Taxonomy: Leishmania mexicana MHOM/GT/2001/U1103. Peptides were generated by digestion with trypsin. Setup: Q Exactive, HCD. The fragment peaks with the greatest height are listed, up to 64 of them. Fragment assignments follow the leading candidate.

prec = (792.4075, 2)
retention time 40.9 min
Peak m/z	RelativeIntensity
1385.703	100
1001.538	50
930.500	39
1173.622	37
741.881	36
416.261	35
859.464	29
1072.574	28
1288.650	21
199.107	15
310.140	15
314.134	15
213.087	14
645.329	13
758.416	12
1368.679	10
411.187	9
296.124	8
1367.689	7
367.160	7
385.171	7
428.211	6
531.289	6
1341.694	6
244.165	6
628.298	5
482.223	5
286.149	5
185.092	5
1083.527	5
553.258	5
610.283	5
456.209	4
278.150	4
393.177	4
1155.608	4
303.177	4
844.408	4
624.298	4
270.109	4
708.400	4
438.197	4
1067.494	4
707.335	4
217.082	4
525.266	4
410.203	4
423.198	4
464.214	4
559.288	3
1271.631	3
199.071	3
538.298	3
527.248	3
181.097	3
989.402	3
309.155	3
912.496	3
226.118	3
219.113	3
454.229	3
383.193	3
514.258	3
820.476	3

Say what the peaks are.
y(2) +QR = 303.177, y(3) +L = 416.261, y(4) +D = 531.289, y(5) +N = 645.329, y(6) +I = 758.416, y(7) +T = 859.464, y(8) +A = 930.500, y(9) +A = 1001.538, y(10) +A = 1072.574, y(11) +T = 1173.622, y(12) +D = 1288.650, y(13) +P = 1385.703, y(14)^2 +P = 741.881, b(2) +TP = 199.107, b(4) +PD = 411.187, y(2)-NH3 = 286.149, y(4)-NH3 = 514.258, y(8)-H2O = 912.496, y(11)-H2O = 1155.608, y(12)-NH3 = 1271.631, y(13)-H2O = 1367.689, y(13)-NH3 = 1368.679, b(2)-H2O = 181.097, b(3)-H2O = 278.150, b(4)-H2O = 393.177, b(8)-H2O = 707.335, a(4) = 383.193, PD-CO internal = 185.092, DT-H2O internal = 199.071, PD internal = 213.087, DT internal = 217.082, PDT-H2O internal = 296.124, PPD internal = 310.140, PDT internal = 314.134, PDTA internal = 385.171, PDTAA internal = 456.209, PPDTA internal = 482.223, PDTAAA internal = 527.248, PPDTAA internal = 553.258

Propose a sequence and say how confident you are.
{"TPPDTAAATINDLQR": "confident, 99%"}